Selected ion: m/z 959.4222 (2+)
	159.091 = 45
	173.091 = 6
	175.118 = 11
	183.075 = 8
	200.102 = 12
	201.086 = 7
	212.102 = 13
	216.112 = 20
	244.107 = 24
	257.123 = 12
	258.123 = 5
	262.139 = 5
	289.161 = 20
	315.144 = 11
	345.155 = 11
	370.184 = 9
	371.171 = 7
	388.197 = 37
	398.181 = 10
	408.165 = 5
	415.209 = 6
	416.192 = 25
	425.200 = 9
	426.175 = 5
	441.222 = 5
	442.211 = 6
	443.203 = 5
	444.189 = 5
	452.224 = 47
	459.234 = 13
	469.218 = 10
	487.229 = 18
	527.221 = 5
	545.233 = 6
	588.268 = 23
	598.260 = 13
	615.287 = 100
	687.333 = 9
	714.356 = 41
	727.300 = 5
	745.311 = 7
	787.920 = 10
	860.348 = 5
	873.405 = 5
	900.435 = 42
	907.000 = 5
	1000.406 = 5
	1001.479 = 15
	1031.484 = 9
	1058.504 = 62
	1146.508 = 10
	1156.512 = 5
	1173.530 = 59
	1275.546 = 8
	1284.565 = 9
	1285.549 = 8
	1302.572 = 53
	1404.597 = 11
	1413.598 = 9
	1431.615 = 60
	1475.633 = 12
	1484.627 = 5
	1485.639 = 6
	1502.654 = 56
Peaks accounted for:
m/z 175.118: y1
m/z 289.161: y2
m/z 452.224: y3
m/z 615.287: y4
m/z 714.356: y5
m/z 900.435: y6
m/z 1001.479: y7
m/z 1058.504: y8
m/z 1173.530: y9
m/z 1302.572: y10
m/z 1431.615: y11
m/z 1502.654: y12
m/z 173.091: b2
m/z 416.192: b4
m/z 487.229: b5
m/z 745.311: b7
m/z 860.348: b8
m/z 1156.512: y9-17
m/z 1284.565: y10-18
m/z 1413.598: y11-18
m/z 212.102: b3-18
m/z 398.181: b4-18
m/z 469.218: b5-18
m/z 598.260: b6-18
m/z 727.300: b7-18
m/z 1000.406: b10-18
m/z 1285.549: b12-18
m/z 388.197: a4
m/z 459.234: a5
m/z 183.075: int. AE-18
m/z 201.086: int. AE
m/z 216.112: int. GW-28
m/z 244.107: int. GW
m/z 258.123: int. WA
m/z 315.144: int. GWA
m/z 345.155: int. TGW
m/z 444.189: int. GWAE
m/z 159.091: immonium W
Sequences that fit:
1. ATGWAEEDGTWVYYNR 0.99
Modifications: none
Theoretical neutral mass: 1916.8329 Da
Precursor error: -1.6 ppm
Cleavages seen: 13 of 15
Specificity: one end was not made by the enzyme

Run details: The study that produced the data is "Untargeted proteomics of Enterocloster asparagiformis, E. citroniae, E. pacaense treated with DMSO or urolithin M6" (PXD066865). Digestion enzyme: trypsin. Acquisition was done on Orbitrap Fusion.